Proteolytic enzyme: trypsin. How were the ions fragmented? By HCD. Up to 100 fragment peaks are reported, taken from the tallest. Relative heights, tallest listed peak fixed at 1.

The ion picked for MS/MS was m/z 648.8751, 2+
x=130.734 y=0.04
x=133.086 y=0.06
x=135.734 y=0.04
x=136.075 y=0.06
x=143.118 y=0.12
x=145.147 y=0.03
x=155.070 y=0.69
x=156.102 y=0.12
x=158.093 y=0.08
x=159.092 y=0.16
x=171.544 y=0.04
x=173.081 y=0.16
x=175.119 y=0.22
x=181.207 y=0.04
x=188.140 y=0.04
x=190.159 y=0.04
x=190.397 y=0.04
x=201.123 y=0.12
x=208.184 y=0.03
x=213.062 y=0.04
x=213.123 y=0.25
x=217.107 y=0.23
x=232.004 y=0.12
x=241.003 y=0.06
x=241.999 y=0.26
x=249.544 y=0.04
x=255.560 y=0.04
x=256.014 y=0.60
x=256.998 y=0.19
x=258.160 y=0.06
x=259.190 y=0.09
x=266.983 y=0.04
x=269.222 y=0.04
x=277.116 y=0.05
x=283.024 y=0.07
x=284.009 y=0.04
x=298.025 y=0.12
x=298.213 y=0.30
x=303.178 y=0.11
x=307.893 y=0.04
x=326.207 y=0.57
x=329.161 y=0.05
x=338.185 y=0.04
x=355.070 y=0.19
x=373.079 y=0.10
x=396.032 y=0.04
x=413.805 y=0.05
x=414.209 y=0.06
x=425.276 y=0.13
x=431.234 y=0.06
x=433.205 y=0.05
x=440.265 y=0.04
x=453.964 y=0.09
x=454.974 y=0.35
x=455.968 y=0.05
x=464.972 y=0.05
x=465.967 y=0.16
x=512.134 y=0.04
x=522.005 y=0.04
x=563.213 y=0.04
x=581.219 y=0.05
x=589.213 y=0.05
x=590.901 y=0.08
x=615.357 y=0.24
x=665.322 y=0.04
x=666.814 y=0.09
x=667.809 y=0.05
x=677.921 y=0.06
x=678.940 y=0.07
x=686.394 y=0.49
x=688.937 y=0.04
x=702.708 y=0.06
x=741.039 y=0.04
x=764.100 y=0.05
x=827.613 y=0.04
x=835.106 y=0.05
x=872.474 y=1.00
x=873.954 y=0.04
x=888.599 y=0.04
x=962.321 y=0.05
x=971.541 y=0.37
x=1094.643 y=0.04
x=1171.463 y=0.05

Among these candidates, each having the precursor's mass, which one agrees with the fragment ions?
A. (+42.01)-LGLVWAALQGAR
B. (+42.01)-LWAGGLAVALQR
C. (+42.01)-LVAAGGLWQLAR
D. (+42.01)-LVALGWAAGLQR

(+42.01)-LGLVWAALQGAR, labeled A.

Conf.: 99%
Fragment matches:
156.10	b1
158.09	y1-NH3
159.09	Imm-W
175.12	y1
213.12	b2
298.21	a3
303.18	y3
326.21	b3
329.16	internal WAA
414.21	y4-NH3
425.28	b4
431.23	y4
615.36	y6
686.39	y7
872.47	y8
971.54	y9